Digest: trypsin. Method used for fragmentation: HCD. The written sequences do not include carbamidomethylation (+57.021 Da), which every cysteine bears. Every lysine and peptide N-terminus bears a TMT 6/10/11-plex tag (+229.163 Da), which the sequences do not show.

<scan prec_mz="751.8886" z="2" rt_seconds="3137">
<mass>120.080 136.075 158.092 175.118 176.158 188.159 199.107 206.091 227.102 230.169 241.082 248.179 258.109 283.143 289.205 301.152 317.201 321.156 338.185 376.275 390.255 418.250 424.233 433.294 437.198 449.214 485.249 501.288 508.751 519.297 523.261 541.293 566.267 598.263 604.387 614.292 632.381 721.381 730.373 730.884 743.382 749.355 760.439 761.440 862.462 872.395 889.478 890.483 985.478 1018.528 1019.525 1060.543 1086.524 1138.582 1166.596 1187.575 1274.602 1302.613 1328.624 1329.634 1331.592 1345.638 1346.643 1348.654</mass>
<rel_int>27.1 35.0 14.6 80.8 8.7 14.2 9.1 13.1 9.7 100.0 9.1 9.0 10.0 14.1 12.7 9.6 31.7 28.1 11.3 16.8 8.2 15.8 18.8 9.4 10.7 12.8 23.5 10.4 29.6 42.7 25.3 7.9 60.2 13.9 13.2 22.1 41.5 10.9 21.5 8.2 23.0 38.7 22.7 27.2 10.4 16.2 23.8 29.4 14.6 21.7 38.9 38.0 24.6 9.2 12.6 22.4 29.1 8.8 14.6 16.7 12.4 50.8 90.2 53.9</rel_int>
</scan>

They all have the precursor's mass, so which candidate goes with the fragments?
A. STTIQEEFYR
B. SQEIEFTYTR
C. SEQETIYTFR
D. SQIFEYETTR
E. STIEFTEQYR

The answer is STTIQEEFYR, option A.

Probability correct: 99%
Identified fragments: 175.118 y1, 338.185 y2, 485.249 y3, 614.292 y4, 317.201 b1, 418.250 b2, 519.297 b3, 632.381 b4, 760.439 b5, 889.478 b6, 1018.528 b7, 158.092 y1-NH3, 321.156 y2-NH3, 501.288 b3-H2O, 289.205 a1, 390.255 a2, 604.387 a4, 743.382 precursor-NH3++, 120.080 imm. F, 136.075 imm. Y, 230.169 cleaved tag